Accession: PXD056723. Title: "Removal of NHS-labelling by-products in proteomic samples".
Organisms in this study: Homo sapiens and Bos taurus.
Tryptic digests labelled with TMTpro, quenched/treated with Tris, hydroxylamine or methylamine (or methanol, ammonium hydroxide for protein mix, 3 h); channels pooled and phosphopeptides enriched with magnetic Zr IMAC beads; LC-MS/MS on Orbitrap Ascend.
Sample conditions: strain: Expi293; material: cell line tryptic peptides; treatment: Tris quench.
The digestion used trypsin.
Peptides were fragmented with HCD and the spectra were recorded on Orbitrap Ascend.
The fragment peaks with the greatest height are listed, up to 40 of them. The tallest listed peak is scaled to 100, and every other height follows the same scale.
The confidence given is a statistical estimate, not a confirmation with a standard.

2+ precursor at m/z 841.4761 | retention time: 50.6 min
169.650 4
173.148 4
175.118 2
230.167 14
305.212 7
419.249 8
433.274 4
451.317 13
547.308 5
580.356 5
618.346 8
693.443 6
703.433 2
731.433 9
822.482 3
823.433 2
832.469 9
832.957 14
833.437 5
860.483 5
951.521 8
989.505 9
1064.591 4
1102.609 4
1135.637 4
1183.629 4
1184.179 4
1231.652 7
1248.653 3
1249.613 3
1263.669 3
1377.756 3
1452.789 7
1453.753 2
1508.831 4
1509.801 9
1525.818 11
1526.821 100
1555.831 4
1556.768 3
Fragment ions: whole tag 305.21, b1 419.25, y1 451.32, b2 547.31, y2 580.36, b3 618.35, y3 693.44, a4 703.43, b4 731.43, y4 822.48, precursor-H2O 2+ 832.47, precursor-NH3 2+ 832.96, b5 860.48, y5 951.52, b6 989.51, y6 1064.59, b7 1102.61, y7 1135.64, b8 1231.65
Possible sequences:
1. [+304.2071]-NQAIEELEK[+304.2071], confident
Modified residues: a TMTpro tag on the N-terminus and a TMTpro tag on K9 | Molecular formula: C61[13C]14H126N14[15N]4O24 | Error: -9.9 ppm | Backbone bonds with an ion: 8 of 8 | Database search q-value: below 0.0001 | Measured neutral mass: 1680.938 Da | Stretches of unproven order: none